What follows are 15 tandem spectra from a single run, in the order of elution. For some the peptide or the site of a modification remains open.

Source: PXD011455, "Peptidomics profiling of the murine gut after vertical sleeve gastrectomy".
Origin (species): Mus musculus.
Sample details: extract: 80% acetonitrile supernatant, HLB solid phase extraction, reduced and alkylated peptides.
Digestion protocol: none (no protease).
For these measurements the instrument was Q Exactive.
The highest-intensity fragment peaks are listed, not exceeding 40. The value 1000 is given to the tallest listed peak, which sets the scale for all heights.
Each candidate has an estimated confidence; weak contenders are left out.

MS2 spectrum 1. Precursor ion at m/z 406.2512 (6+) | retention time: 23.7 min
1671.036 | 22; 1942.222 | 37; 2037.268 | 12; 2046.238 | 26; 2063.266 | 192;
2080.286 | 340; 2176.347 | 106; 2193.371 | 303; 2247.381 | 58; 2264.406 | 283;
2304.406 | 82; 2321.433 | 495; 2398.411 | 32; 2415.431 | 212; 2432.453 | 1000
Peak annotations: [(2321.43, "y19"), (2080.29, "y16"), (2193.37, "y17"), (2264.41, "y18"), (2063.27, "y16-17"), (2176.35, "y17-17"), (2304.41, "y19-17"), (2247.38, "y18-17"), (1671.04, "y13-17")]
Leading candidate: (-17.03)-QGALHRVPLRRHQSLRKKLR (prob. 0.60)

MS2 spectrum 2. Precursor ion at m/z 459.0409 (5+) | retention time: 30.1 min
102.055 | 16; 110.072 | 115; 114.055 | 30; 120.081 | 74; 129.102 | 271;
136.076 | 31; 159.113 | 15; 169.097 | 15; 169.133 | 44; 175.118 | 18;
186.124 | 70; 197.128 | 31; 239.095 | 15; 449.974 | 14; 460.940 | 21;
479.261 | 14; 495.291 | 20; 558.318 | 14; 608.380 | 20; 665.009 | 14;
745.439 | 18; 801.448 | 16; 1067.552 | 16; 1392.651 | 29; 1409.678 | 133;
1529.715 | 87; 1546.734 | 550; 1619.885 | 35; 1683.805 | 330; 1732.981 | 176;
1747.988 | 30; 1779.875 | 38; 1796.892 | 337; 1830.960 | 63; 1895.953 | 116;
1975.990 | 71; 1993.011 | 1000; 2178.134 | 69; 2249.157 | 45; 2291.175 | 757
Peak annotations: [(1993.01, "y16"), (2291.18, "prec"), (1546.73, "y12"), (1796.89, "y14"), (1683.81, "y13"), (1409.68, "y11"), (1895.95, "y15"), (110.07, "imm(H)"), (1529.72, "y12-17"), (120.08, "imm(F)"), (1975.99, "y16-17"), (186.12, "internal GK"), (2178.13, "y18"), (169.13, "internal PV-28"), (1779.88, "y14-17"), (197.13, "internal PV"), (114.06, "b1"), (1392.65, "y11-17"), (495.29, "b5"), (608.38, "b6"), (745.44, "b7"), (175.12, "y1"), (102.06, "imm(E)"), (665.01, "y16^3")]
Leading candidate: (+42.01)-AGKPVLHHFNARGRMEC(+57.02)IR (prob. 0.90)

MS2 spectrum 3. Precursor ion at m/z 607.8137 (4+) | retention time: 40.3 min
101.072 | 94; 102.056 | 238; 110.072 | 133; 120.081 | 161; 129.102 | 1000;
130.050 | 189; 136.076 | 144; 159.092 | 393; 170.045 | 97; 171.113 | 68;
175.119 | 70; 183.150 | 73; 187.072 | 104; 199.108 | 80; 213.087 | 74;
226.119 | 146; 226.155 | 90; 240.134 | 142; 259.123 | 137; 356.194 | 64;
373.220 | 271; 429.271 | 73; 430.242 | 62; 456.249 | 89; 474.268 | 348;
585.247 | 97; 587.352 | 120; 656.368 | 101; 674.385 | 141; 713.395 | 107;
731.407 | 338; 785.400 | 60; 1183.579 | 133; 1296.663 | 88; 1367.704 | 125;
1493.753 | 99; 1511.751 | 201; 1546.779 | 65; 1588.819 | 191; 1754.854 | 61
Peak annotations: [(159.09, "imm(W)"), (474.27, "y4"), (731.41, "y7"), (373.22, "y3"), (102.06, "imm(E)"), (1511.75, "b15"), (674.39, "y6"), (1183.58, "b11"), (1367.70, "b13"), (587.35, "y5"), (713.40, "y7-18"), (656.37, "y6-18"), (1493.75, "b15-18"), (226.16, "internal PK"), (456.25, "b4"), (1296.66, "b12"), (199.11, "b2"), (175.12, "y1"), (171.11, "a2"), (356.19, "y3-17"), (1754.85, "b17")]
Leading candidate: PTKEPKPGSTC(+57.02)LASGWGSITPTR (prob. 0.99)

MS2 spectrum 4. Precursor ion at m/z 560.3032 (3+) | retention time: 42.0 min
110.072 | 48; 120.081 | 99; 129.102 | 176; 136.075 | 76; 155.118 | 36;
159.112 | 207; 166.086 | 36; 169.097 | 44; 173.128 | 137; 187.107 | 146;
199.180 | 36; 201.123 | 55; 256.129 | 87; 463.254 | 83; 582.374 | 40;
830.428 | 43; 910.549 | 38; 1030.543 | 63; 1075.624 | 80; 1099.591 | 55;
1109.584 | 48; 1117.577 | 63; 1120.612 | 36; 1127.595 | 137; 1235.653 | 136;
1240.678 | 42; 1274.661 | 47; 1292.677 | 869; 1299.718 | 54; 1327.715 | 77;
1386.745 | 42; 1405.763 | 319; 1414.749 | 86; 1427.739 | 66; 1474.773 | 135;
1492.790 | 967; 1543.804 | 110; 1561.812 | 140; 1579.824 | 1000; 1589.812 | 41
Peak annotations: [(1579.82, "y14"), (1492.79, "y13"), (1292.68, "y11"), (1405.76, "y12"), (159.11, "a2"), (187.11, "b2"), (1561.81, "y14-18"), (173.13, "internal SL-28"), (1235.65, "y10"), (1474.77, "y13-18"), (120.08, "imm(F)"), (256.13, "b3-18"), (1414.75, "b13"), (463.25, "y4"), (1075.62, "y9"), (201.12, "internal SL"), (1274.66, "y11-18"), (169.10, "b2-18"), (1386.75, "a13"), (166.09, "y1")]
Leading candidate: VSSLGC(+57.02)NTLRKPTVF (prob. 0.99)

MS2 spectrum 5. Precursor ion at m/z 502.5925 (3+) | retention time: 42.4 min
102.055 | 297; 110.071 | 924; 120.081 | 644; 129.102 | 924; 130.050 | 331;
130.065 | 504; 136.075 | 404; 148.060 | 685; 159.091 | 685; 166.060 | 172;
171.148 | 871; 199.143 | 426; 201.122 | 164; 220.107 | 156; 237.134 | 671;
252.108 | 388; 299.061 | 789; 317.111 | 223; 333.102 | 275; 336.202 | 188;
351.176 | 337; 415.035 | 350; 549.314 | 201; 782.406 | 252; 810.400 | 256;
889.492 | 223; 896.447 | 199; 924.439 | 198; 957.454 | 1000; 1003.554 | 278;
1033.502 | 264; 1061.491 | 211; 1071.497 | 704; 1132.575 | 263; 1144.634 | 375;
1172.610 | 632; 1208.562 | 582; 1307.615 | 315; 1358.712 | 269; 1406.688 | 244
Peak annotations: [(957.45, "y7"), (110.07, "imm(H)"), (171.15, "a2"), (1071.50, "y8"), (148.06, "y1"), (159.09, "imm(W)"), (237.13, "internal VH"), (1172.61, "b10"), (1208.56, "y9"), (199.14, "b2"), (252.11, "internal HN"), (1144.63, "a10"), (351.18, "internal VHN"), (130.05, "y1-18"), (1307.62, "y10"), (102.06, "imm(E)"), (1358.71, "b11"), (810.40, "internal PSRPWW"), (1406.69, "y11"), (889.49, "b8"), (549.31, "b5"), (336.20, "internal VVH")]
Leading candidate: VVVHNPSRPWWE (prob. 0.99)

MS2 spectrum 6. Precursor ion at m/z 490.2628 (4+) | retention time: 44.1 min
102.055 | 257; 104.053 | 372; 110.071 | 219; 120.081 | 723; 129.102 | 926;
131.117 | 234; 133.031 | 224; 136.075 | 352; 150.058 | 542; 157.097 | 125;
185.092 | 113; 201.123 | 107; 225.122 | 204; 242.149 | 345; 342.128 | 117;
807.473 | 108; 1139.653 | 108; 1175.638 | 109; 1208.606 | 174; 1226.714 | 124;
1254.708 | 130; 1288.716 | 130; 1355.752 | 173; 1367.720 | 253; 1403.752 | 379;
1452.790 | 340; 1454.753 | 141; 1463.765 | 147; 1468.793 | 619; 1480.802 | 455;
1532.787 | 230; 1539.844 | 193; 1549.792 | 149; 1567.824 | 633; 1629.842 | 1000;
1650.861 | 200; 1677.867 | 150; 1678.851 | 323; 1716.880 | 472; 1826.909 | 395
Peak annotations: [(1629.84, "y14"), (150.06, "y1"), (1716.88, "y15"), (1826.91, "y16-18"), (1403.75, "y12"), (104.05, "imm(M)"), (242.15, "b2"), (1678.85, "b15-17"), (102.06, "imm(E)"), (1532.79, "y13"), (225.12, "b2-17"), (1677.87, "b15-18"), (1288.72, "y11"), (342.13, "internal PED"), (1175.64, "y10")]
Leading candidate: IQSPEDLEKLKKDGNLM (prob. 0.90)

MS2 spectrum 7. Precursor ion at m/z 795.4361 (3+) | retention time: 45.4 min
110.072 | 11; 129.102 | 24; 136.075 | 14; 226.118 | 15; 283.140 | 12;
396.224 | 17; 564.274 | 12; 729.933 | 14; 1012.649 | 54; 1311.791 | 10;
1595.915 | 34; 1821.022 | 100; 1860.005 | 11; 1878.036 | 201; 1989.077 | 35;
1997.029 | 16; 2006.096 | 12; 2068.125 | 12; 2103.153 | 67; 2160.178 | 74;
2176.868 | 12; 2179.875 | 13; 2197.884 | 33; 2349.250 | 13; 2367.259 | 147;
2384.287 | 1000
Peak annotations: [(2384.29, "prec"), (1878.04, "y16"), (1821.02, "y15"), (2160.18, "y19"), (2103.15, "y18"), (1012.65, "y8"), (1989.08, "y17-17"), (1595.92, "y13"), (396.22, "internal LGPQ"), (729.93, "y12^2"), (564.27, "b6"), (283.14, "internal GPQ"), (2006.10, "y17"), (1860.01, "y16-18"), (110.07, "imm(H)"), (1311.79, "y11")]
Leading candidate: (-17.03)-QLGPQGPQHFIADLSKKQRPR (prob. 0.90)

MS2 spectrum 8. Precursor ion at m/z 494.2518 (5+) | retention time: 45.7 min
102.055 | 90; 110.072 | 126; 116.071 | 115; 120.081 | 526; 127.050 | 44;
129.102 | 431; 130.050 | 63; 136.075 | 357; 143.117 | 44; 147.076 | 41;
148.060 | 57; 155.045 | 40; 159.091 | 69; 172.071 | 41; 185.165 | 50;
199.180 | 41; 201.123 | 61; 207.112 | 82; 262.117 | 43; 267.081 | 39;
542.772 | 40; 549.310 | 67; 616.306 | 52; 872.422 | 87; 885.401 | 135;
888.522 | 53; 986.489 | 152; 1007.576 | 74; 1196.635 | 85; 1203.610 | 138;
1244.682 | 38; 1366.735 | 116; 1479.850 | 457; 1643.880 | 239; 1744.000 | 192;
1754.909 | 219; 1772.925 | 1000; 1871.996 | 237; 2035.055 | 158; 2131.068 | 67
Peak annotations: [(1772.93, "y15"), (120.08, "imm(F)"), (136.08, "imm(Y)"), (1643.88, "y14"), (1872.00, "y16"), (1754.91, "y15-18"), (2035.06, "y17"), (885.40, "y8"), (110.07, "imm(H)"), (102.06, "imm(E)"), (262.12, "internal NF"), (172.07, "b2"), (155.05, "b2-17")]
Leading candidate: GNFNYVEFTRILKHGAKDKDD (prob. 0.90)

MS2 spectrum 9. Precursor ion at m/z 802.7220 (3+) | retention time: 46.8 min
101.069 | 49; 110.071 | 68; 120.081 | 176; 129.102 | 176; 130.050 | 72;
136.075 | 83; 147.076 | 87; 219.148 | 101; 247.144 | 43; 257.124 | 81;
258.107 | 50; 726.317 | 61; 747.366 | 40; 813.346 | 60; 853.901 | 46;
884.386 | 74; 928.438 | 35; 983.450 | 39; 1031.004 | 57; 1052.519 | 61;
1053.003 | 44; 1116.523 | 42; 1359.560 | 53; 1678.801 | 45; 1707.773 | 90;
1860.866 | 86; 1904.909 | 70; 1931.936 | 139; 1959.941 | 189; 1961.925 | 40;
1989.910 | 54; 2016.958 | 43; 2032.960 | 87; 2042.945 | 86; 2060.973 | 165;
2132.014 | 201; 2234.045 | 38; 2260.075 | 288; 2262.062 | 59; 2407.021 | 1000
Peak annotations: [(2260.08, "b20"), (2132.01, "b19"), (1959.94, "b17"), (120.08, "imm(F)"), (2060.97, "b18"), (1931.94, "a17"), (147.08, "y1"), (1860.87, "b16"), (2042.95, "b18-18"), (257.12, "y2-18"), (130.05, "y1-17"), (1031.00, "b18^2"), (258.11, "y2-17"), (101.07, "imm(Q)"), (853.90, "b14^2")]
Leading candidate: TC(+57.02)IMAPRERINC(+57.02)GFPGVTAQQ (prob. 0.90)

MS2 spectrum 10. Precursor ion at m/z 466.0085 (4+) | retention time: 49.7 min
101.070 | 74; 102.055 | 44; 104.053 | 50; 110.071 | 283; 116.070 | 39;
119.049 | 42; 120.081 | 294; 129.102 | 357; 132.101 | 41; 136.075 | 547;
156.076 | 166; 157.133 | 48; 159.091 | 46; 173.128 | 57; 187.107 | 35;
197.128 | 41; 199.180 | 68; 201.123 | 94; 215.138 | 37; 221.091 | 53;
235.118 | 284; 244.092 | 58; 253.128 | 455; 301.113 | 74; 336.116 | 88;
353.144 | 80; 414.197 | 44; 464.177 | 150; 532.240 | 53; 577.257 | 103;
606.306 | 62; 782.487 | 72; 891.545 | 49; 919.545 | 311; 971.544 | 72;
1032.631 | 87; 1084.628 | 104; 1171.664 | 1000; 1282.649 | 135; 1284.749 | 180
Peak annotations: [(1171.66, "y10"), (136.08, "imm(Y)"), (253.13, "y2"), (235.12, "y2-18"), (110.07, "imm(H)"), (1284.75, "y11"), (156.08, "y1"), (464.18, "b4"), (1084.63, "y9"), (577.26, "b5"), (201.12, "internal LS"), (336.12, "b3"), (101.07, "imm(Q)"), (301.11, "internal GDQ"), (971.54, "y8"), (244.09, "internal DQ"), (173.13, "internal LS-28"), (221.09, "b2"), (414.20, "internal GDQL")]
Leading candidate: YGDQLLSLNRIVVHPH (prob. 0.99)

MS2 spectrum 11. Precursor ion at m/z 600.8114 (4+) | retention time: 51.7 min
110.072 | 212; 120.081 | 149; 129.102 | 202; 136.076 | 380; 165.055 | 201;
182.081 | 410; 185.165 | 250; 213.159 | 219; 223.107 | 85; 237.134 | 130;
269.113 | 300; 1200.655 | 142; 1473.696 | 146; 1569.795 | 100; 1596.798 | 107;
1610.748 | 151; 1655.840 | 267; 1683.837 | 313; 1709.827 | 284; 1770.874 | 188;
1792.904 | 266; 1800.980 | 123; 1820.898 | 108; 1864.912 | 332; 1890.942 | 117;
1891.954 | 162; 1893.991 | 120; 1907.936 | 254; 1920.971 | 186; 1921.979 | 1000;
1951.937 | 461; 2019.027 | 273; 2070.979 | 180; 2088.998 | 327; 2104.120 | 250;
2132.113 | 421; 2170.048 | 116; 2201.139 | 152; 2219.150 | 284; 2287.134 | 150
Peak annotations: [(1921.98, "b15"), (1951.94, "y15"), (2132.11, "b17"), (182.08, "y1"), (136.08, "imm(Y)"), (1864.91, "y14"), (2089.00, "y16"), (269.11, "y2"), (2219.15, "b18"), (2019.03, "b16"), (185.17, "a2"), (2104.12, "a17"), (213.16, "b2"), (110.07, "imm(H)"), (2070.98, "y16-18"), (2201.14, "b18-18"), (2287.13, "y18"), (237.13, "internal VH"), (1893.99, "a15"), (2170.05, "y17-18")]
Leading candidate: IVVHSPSRPWWERYQPISY (prob. 0.99)

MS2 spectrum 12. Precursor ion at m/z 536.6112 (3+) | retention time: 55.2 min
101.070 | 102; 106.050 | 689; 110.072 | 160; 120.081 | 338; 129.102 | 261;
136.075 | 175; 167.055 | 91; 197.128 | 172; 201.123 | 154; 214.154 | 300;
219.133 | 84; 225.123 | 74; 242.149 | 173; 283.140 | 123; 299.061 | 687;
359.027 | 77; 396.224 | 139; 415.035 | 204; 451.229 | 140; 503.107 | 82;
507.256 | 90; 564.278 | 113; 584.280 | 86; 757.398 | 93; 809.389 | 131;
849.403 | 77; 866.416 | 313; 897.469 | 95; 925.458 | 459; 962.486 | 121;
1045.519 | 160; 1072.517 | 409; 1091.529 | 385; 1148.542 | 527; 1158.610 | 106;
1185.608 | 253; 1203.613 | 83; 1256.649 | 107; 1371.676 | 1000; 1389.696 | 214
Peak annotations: [(1371.68, "b13-18"), (106.05, "y1"), (925.46, "b9-18"), (1072.52, "b10-18"), (120.08, "imm(F)"), (214.15, "a2"), (1185.61, "b11-18"), (1389.70, "b13"), (242.15, "b2"), (110.07, "imm(H)"), (201.12, "y2-18"), (396.22, "b4"), (283.14, "internal GPQ"), (564.28, "b6-17"), (1256.65, "b12-18"), (101.07, "a1"), (507.26, "b5-17"), (219.13, "y2"), (1203.61, "b11"), (225.12, "b2-17")]
Leading candidate: QLGPQGPQHFIADLS (prob. 0.90)

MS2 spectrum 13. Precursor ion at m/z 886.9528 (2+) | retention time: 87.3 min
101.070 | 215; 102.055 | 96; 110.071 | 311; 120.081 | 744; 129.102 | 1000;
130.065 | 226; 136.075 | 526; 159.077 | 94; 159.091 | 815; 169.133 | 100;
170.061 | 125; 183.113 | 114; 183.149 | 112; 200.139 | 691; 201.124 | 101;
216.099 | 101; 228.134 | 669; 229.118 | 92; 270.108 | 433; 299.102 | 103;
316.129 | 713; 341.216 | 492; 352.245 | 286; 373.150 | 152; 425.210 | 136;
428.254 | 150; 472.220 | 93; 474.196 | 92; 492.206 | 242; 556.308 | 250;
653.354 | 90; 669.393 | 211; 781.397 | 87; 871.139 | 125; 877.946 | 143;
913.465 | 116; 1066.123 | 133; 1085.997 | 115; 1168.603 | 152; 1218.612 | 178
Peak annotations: [(159.09, "imm(W)"), (200.14, "a2"), (228.13, "b2"), (341.22, "b3"), (556.31, "b5"), (492.21, "y4"), (101.07, "imm(Q)"), (669.39, "b6"), (1168.60, "b11"), (373.15, "internal WEG"), (428.25, "b4"), (877.95, "prec-18^2"), (102.06, "y1-18"), (159.08, "y2-18"), (472.22, "internal DGIW"), (474.20, "y4-18")]
Leading candidate: NILSQIVDIDGIWEGT (prob. 0.90)

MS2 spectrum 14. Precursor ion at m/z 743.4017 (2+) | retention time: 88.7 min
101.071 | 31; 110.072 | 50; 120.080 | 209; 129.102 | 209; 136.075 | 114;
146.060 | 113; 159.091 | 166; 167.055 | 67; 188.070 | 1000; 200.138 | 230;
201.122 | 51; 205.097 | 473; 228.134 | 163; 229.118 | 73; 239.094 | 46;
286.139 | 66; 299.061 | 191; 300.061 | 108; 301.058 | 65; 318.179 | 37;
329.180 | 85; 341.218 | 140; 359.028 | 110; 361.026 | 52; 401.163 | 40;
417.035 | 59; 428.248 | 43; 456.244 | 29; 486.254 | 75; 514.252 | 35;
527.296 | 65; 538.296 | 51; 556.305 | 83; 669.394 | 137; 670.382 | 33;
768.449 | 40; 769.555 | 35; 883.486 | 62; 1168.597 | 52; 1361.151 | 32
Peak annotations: [(205.10, "y1"), (200.14, "a2"), (159.09, "imm(W)"), (228.13, "b2"), (341.22, "b3"), (669.39, "b6"), (329.18, "internal LSQ"), (556.31, "b5"), (286.14, "internal IDG"), (883.49, "b8"), (538.30, "b5-18"), (428.25, "b4"), (768.45, "b7"), (401.16, "internal DIDG"), (318.18, "y2"), (101.07, "imm(Q)"), (456.24, "internal QIVD")]
Leading candidate: NILSQIVDIDGIW (prob. 0.99)

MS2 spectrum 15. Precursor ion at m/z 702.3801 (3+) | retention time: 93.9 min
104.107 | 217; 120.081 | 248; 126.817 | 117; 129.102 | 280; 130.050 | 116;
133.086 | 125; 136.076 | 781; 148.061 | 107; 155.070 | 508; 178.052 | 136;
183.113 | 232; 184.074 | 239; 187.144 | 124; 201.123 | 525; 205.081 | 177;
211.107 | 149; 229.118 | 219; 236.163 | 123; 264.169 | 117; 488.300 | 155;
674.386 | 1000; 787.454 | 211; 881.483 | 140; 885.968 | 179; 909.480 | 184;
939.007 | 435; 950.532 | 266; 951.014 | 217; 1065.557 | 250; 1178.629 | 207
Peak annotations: [(674.39, "y6"), (136.08, "imm(Y)"), (201.12, "a2"), (939.01, "y16^2"), (950.53, "y8"), (1065.56, "y9"), (229.12, "b2"), (951.01, "b16^2"), (787.45, "y7"), (1178.63, "y10"), (909.48, "b8-18"), (885.97, "b15-17^2"), (205.08, "y2"), (211.11, "b2-18"), (881.48, "y15^2"), (130.05, "y1-18"), (148.06, "y1")]
Leading candidate: EVDNIRSILDYISRLLGE (prob. 0.99)